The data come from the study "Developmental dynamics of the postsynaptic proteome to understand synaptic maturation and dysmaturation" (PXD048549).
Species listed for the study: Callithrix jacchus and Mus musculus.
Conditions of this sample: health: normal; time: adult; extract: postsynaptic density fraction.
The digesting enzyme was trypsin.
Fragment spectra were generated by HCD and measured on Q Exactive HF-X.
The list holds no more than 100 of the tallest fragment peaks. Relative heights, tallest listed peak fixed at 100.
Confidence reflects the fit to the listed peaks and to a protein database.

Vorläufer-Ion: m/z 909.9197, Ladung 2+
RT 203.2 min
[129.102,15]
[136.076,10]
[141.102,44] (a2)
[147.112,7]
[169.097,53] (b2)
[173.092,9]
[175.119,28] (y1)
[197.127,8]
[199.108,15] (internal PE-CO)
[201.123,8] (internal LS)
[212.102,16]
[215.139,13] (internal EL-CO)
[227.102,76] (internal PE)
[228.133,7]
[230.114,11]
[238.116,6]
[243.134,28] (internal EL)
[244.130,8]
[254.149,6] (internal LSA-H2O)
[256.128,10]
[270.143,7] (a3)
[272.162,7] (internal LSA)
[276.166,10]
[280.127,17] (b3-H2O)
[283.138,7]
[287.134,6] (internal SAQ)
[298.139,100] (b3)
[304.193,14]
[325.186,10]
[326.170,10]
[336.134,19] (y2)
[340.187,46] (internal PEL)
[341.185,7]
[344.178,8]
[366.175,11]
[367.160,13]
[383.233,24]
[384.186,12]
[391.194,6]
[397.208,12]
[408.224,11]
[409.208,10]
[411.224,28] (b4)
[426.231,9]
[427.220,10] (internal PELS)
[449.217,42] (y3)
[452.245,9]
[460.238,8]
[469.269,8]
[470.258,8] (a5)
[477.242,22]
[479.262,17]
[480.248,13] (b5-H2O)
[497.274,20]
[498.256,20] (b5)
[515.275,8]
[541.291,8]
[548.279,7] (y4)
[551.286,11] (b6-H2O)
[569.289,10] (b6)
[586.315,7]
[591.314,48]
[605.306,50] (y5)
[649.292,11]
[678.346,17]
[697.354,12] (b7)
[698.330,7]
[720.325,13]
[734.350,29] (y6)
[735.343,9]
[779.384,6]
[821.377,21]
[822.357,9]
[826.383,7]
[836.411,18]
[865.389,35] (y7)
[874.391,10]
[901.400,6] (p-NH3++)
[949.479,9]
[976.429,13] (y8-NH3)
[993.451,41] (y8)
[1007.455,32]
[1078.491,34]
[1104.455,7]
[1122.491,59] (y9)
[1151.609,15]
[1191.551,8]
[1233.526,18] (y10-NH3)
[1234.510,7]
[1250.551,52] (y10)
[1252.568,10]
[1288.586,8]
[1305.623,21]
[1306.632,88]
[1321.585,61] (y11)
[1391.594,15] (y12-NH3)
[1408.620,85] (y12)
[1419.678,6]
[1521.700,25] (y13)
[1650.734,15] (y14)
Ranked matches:
- APELSAQEQMEGVLC(+58.01)R (confident, 99%)
PTMs: carboxymethylation on C15; Molecular formula: C74H123N21O28S2; Calculated monoisotopic mass: 1817.8288 Da; Share of listed intensity explained: 58%; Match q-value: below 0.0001; From protein: Spectrin beta chain (SPTBN2, A0A8I3WMR6); Location: 2219-2234; Organism: Callithrix jacchus; Precursor neutral mass: 1817.825 Da; Stretches of unproven order: A1-P2